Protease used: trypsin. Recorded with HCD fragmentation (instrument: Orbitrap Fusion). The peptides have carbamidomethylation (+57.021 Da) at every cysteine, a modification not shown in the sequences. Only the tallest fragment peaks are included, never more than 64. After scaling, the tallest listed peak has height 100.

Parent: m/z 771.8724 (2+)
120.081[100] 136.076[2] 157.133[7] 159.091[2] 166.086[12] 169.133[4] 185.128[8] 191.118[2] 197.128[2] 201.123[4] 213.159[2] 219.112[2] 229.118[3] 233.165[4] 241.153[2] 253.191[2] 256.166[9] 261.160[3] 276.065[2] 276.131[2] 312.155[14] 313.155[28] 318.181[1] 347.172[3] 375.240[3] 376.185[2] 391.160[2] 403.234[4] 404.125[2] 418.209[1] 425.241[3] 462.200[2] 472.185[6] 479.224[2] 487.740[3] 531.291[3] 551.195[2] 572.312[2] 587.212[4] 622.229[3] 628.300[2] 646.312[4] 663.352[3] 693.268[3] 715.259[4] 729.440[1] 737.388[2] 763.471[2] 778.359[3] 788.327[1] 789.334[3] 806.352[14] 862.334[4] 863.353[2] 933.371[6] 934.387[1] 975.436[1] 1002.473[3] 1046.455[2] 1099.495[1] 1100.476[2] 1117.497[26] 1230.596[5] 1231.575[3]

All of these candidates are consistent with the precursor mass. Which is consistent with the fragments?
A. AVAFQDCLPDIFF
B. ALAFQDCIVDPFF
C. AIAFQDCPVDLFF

Chosen: C (AIAFQDCPVDLFF).

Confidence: 0.90
Interpreted peaks:
166.086	y1
313.155	y2
737.388	y6
185.128	b2
256.166	b3
403.234	b4
531.291	b5
646.312	b6
806.352	b7
1002.473	b9
1117.497	b10
1230.596	b11
1099.495	b10-18
1100.476	b10-17
157.133	a2
375.240	a4
778.359	a7
169.133	PV-28 internal
191.118	AF-28 internal
197.128	PV internal
201.123	DL-28 internal
219.112	AF internal
229.118	DL internal
233.165	LF-28 internal
261.160	LF internal
276.065	DC internal
312.155	PVD internal
347.172	AFQ internal
376.185	DLF internal
391.160	FQD internal
404.125	QDC internal
425.241	PVDL internal
462.200	AFQD internal
472.185	DCPV internal
551.195	FQDC internal
572.312	PVDLF internal
120.081	immonium F